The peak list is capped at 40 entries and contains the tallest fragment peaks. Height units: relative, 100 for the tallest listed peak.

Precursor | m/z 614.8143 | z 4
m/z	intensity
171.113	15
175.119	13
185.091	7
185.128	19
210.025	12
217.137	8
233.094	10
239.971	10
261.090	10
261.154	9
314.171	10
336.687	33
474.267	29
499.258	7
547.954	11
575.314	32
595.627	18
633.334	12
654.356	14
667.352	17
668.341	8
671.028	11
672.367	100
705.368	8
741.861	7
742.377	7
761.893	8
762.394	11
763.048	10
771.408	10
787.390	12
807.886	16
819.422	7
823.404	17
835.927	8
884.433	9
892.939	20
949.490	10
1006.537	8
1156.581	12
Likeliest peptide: GLGDRPAPKDKWSNFDPTGLER, 90%
Elemental formula: C108H166N32O34
Calculated monoisotopic mass: 2455.2244 Da
Precursor error: +1.5 ppm
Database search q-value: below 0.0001
Order not fixed by the main ion series: G1-L2, G3-D4, P6-A7, P8-N14, G19-E21
Ion assignments: y1 175.12, y4 474.27, y5 575.31, y6 672.37, y6(2+) 336.69, y7 787.39, y18(3+) 705.37, b2 171.11, b5 499.26, b7 667.35, b14(2+) 761.89, b16(2+) 892.94, b16(3+) 595.63, y6-18 654.36, b16-17(2+) 884.43, b14(2+) isotope 762.39

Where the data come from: The study covers Homo sapiens and Mus musculus. The sample was digested using trypsin. The instrument was Q Exactive.